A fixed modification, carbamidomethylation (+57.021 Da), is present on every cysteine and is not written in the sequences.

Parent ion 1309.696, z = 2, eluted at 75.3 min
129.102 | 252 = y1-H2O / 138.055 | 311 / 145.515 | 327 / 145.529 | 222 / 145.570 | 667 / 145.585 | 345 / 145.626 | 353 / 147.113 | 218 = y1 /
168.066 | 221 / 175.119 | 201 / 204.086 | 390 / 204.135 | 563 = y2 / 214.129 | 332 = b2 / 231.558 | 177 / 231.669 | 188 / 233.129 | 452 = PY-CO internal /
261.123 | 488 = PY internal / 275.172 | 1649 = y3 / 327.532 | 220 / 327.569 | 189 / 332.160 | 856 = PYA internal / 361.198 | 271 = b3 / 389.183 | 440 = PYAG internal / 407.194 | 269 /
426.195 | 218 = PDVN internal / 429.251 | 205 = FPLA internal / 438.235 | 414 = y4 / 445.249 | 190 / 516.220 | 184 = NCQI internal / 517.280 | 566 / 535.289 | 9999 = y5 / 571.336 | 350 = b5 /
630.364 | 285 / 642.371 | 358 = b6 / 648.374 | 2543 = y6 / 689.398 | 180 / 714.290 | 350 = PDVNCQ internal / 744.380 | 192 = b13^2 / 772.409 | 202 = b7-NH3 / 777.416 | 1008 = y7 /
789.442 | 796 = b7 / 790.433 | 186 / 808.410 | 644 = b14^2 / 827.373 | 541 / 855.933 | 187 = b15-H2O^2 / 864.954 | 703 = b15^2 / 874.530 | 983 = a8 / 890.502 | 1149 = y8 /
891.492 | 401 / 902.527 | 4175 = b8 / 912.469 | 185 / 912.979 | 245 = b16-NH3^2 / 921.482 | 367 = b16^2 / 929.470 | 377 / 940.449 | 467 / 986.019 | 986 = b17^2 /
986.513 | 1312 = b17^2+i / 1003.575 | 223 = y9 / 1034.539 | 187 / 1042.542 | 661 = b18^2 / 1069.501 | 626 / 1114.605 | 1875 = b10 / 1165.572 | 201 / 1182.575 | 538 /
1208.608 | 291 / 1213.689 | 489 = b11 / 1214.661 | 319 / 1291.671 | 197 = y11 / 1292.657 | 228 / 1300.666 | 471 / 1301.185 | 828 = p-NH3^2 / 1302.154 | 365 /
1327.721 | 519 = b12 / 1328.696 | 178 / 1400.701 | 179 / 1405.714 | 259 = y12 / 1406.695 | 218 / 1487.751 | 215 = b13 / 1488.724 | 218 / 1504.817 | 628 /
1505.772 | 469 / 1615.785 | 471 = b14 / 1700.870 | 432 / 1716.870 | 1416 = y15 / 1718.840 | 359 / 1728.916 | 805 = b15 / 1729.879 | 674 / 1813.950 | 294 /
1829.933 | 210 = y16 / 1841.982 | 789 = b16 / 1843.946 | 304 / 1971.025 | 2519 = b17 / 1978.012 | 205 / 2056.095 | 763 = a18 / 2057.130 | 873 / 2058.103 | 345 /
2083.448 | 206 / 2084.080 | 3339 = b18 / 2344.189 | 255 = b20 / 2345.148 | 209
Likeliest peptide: GRFPLAFIPDVNCQILELPYAGK
ID confidence: very strong
Chemical formula: C122H188N30O32S
Monoisotopic mass: 2617.3727 Da
Share of listed intensity explained: 75%
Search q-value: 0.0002
Protein match: Serpin B6 (serpinb1l3, Q7T309)
Taxon: Danio rerio

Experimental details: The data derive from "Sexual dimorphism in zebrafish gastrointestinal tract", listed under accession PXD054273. Source organism: Danio rerio. Label-free proteomics of the zebrafish gastrointestinal tract to identify proteins underlying sexual dimorphism in digestion, absorption and drug metabolism. Experimental condition: material: gastrointestinal tract. Protein digestion was performed with trypsin. The mass spectrometer used was Q Exactive HF, with HCD as the fragmentation method.